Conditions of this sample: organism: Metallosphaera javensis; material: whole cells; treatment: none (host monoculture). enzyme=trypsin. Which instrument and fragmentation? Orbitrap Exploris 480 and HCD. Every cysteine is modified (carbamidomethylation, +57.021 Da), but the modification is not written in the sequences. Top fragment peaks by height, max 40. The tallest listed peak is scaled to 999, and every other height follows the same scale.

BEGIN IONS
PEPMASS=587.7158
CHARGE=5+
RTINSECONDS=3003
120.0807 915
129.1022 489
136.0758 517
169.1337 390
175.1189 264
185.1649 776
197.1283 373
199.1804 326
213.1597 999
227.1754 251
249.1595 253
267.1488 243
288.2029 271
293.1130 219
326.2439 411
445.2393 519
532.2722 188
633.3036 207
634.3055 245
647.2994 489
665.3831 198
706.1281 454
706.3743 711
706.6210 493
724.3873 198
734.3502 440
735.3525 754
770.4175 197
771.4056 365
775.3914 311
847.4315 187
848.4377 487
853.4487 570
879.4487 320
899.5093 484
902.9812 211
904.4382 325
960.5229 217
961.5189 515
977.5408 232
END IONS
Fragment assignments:
y5: 647.2994
y7: 904.4382
y6: 775.3914
y2: 288.2029
y1: 175.1189
y4: 532.2722
First choice: LGNRPLLSEEREPLVDVIEKN(deam)DEIR
Match confidence: 0.90
Mods: deamidation on N21
Formula: C126H212N36O44
Cleavages seen: 6 of 24
Observed mass: 2933.543 Da
Residues whose order the peaks leave open: L1-I18, D22-E23